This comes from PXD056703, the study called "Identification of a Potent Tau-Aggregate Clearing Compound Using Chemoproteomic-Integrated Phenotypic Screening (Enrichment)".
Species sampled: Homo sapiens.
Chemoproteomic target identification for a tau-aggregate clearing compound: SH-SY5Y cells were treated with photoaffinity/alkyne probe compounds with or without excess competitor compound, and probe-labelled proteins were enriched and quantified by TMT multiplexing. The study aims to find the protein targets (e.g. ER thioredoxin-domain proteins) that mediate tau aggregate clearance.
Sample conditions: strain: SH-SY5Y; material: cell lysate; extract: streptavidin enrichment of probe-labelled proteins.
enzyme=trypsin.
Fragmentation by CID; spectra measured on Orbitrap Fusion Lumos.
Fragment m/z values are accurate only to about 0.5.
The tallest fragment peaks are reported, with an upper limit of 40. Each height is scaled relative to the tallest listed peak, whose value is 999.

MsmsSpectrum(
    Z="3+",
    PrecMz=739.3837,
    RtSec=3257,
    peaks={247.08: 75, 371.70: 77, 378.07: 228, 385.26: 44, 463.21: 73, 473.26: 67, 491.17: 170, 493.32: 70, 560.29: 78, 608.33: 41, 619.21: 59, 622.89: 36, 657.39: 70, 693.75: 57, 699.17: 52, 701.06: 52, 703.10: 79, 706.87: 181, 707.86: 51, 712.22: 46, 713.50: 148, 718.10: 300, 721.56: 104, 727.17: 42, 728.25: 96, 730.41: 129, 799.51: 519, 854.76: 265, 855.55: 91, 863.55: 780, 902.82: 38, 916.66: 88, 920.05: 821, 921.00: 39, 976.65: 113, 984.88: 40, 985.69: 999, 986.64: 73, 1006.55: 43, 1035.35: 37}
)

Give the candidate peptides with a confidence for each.
M(ox)VMIQDGPQNTGADK(tmt)PLR, probability 0.85 / MVM(ox)IQDGPQNTGADK(tmt)PLR, probability 0.15
The site of the modification is ambiguous.

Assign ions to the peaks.
y7 or y16(2+) 985.69 | y15(2+) 920.05 | y14(2+) 863.55 | y13(2+) 799.51 | y14-H2O(2+) or y14-NH3(2+) 854.76 | b3 378.07 | b4 491.17 | y11(2+) 713.50 | y16-H2O(2+) 976.65 | b15(2+) 916.66 | y4(2+) 371.70 | b2 247.08 | a4 463.21 | y7(2+) 493.32 | b4-H2O 473.26 | b5 619.21 | y3 385.26 | y17(2+) 1035.35

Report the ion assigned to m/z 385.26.
The signal at m/z 385.26 corresponds to y3, namely the last 3 residues (PLR), charge 1+.

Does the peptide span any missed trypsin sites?
No missed sites.

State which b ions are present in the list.
b2, b3, b4, b5 and b15.

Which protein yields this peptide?
Far upstream element-binding protein 1 (FUBP1, Q96AE4), residues 219 to 236.